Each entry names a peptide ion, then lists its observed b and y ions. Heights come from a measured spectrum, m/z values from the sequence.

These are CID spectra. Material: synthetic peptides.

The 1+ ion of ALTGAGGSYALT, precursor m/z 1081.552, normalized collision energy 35
528.278 <34> b7+
615.310 <52> b8+
668.325 <69> y7+
739.362 <17> y8+
778.373 <190> b9+
796.384 <103> y9+
849.410 <448> b10+
897.431 <155> y10+
962.494 <999> b11+

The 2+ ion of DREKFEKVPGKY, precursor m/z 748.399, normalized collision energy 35
310.176 <60> y2+
367.198 <30> y3+
464.250 <529> y4+
516.777 <20> b8++
529.273 <20> b4+
563.319 <70> y5+
565.304 <30> b9++
593.814 <30> b10++
657.862 <709> b11++
676.341 <20> b5+
691.414 <430> y6+
805.384 <90> b6+
820.456 <10> y7+
933.479 <170> b7+
967.525 <20> y8+
1032.547 <999> b8+
1095.620 <10> y9+
1186.621 <30> b10+
1224.662 <10> y10+

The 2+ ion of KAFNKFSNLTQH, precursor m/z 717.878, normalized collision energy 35
284.135 <32> y2+
347.208 <32> b3+
350.175 <16> y6++
368.711 <32> b6++
385.183 <159> y3+
461.251 <63> b4+
487.756 <48> y8++
498.267 <111> y4+
525.790 <16> b9++
544.778 <95> y9++
576.314 <111> b10++
589.346 <349> b5+
612.310 <159> y5+
618.312 <270> y10++
640.343 <270> b11++
653.831 <571> y11++
699.342 <936> y6+
736.414 <111> b6+
823.446 <79> b7+
846.410 <523> y7+
937.489 <127> b8+
974.505 <206> y8+
1050.573 <333> b9+
1088.548 <127> y9+
1151.621 <396> b10+
1235.617 <95> y10+
1279.679 <999> b11+
1306.654 <95> y11+

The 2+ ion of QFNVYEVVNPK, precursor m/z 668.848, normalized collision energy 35
244.166 <150> y2+
276.134 <80> b2+
358.208 <360> y3+
390.177 <60> b3+
457.277 <180> y4+
489.246 <130> b4+
531.285 <20> y9++
556.345 <240> y5+
604.819 <40> y10++
652.309 <80> b5+
685.388 <320> y6+
781.352 <30> b6+
848.451 <999> y7+
880.420 <30> b7+
947.520 <90> y8+
979.488 <100> b8+
1061.563 <230> y9+
1093.531 <60> b9+
1190.584 <20> b10+
1208.631 <20> y10+

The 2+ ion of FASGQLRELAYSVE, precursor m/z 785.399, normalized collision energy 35
247.129 <93> y2+
334.161 <213> y3+
491.225 <40> b5+
497.224 <333> y4+
501.772 <13> b9++
537.291 <107> b10++
568.261 <186> y5+
604.309 <107> b6+
618.822 <306> b11++
662.338 <533> b12++
676.346 <480> y12++
681.345 <80> y6+
711.872 <626> b13++
760.410 <93> b7+
810.388 <27> y7+
889.453 <93> b8+
966.489 <93> y8+
1002.537 <453> b9+
1073.574 <773> b10+
1079.573 <53> y9+
1207.632 <40> y10+
1236.637 <999> b11+
1264.653 <27> y11+
1323.669 <226> b12+
1351.685 <107> y12+

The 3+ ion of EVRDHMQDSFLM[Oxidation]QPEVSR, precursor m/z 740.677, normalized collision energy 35
262.151 <90> y2+
294.161 <30> y5++
361.219 <60> y3+
384.677 <30> b6++
385.219 <30> b3+
431.708 <60> y7++
448.706 <90> b7++
488.250 <110> y8++
490.262 <50> y4+
500.246 <30> b4+
506.219 <180> b8++
549.735 <220> b9++
561.784 <50> y9++
587.315 <999> y5+
605.300 <150> y10++
623.269 <320> b10++
637.305 <120> b5+
662.814 <20> y11++
679.812 <260> b11++
715.373 <410> y6+
726.843 <40> y12++
753.329 <220> b12++
768.346 <80> b6+
792.363 <50> y13++
817.359 <749> b13++
860.893 <10> y14++
862.409 <509> y7+
865.885 <40> b14++
896.404 <40> b7+
918.406 <30> y15++
930.406 <90> b15++
975.493 <300> y8+
979.940 <210> b16++
996.457 <20> y16++
1011.431 <60> b8+
1023.456 <40> b17++
1098.463 <40> b9+
1122.561 <70> y9+
1209.593 <100> y10+
1245.532 <70> b10+
1324.620 <50> y11+
1358.616 <40> b11+
1505.651 <10> b12+

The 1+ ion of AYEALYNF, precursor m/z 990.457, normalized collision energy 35
364.150 <70> b3+
435.187 <150> b4+
443.193 <60> y3+
548.271 <549> b5+
556.277 <80> y4+
627.314 <100> y5+
711.335 <999> b6+
756.356 <100> y6+
825.378 <549> b7+